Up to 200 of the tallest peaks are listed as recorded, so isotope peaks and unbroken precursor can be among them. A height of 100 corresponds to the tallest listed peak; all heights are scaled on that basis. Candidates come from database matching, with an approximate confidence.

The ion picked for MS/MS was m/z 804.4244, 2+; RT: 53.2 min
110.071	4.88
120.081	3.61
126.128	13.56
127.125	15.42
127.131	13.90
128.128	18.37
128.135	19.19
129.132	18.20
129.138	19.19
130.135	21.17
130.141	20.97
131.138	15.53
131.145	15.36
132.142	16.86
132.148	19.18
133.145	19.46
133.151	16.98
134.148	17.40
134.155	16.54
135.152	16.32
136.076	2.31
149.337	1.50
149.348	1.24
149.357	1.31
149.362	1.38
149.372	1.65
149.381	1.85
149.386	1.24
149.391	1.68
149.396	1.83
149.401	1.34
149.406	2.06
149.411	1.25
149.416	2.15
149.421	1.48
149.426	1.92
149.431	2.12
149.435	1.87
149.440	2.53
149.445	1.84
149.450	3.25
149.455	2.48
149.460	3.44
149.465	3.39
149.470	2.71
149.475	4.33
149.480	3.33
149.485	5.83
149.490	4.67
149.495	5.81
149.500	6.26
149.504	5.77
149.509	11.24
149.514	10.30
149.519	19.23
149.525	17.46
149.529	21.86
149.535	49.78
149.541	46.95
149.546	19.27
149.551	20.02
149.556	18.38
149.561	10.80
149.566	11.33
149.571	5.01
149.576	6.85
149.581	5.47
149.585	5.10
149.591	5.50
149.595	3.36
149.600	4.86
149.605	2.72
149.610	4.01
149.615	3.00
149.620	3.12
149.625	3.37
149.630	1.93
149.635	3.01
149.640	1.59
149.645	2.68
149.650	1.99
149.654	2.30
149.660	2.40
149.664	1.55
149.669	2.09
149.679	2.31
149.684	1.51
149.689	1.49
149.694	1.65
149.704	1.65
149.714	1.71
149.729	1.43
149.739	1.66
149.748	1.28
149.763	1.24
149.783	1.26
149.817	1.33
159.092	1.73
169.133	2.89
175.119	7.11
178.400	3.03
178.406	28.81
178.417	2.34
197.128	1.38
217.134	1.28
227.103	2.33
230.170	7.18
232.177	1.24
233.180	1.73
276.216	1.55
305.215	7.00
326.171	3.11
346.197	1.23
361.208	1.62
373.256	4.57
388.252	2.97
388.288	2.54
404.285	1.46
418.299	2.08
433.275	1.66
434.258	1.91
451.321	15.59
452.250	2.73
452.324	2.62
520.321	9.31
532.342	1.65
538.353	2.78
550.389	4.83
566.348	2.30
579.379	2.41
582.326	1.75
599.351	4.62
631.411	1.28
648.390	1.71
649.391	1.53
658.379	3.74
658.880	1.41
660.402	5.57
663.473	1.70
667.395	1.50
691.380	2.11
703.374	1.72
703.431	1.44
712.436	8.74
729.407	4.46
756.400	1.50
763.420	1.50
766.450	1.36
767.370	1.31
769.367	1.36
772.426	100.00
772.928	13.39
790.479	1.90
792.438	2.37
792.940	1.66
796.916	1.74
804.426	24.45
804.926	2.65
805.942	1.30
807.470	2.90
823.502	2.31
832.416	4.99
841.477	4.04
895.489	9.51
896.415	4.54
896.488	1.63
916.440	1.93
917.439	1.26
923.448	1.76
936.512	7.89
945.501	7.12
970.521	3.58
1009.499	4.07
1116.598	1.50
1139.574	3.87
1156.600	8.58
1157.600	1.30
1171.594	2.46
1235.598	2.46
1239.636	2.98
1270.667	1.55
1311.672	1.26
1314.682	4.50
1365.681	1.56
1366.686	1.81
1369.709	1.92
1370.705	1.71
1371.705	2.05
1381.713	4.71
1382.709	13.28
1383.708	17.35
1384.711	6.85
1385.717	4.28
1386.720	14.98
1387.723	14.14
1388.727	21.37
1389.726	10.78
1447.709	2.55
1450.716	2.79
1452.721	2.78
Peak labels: 175.119 [y1], 373.256 [y3], 599.351 [y5], 712.436 [y6], 841.477 [y7], 970.521 [y8], 1156.600 [y9], 452.250 [b1], 767.370 [b3], 896.415 [b4], 1009.499 [b5], 1235.598 [b7], 582.326 [y5-NH3], 1139.574 [y9-NH3], 703.374 [b3-CH4SO], 832.416 [b4-CH4SO], 945.501 [b5-CH4SO], 1171.594 [b7-CH4SO], 1270.667 [b8-CH4SO], 772.426 [parent-CH4SO(2+)], 804.426 [parent(2+)], 159.092 [imm(W)], 305.215 [tag ion], 126.128 [reporter ion], 127.125 [reporter ion], 127.131 [reporter ion], 128.128 [reporter ion], 128.135 [reporter ion], 129.132 [reporter ion], 129.138 [reporter ion], 130.135 [reporter ion], 130.141 [reporter ion], 131.138 [reporter ion], 131.145 [reporter ion], 132.142 [reporter ion], 132.148 [reporter ion], 133.145 [reporter ion], 133.151 [reporter ion], 134.148 [reporter ion], 134.155 [reporter ion], 135.152 [reporter ion], 772.928 [parent-CH4SO(2+) M+1], 804.926 [parent(2+) M+1], 1157.600 [y9 M+1]
Proposed peptide: (+304.21)-M(+15.99)WEELPEVVR 0.90
Molecular formula: C66[13C]7H115N15[15N]2O21S | Monoisotopic mass: 1606.8350 Da | Precursor mass error: -0.4 ppm | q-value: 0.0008 | Neutral mass: 1606.834 Da | Order taken from the database: P6-E7

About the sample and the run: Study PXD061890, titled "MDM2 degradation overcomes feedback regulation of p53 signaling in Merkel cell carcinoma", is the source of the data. This one is from Homo sapiens. The peptides result from digestion with trypsin. Measured on Orbitrap Fusion Lumos (HCD).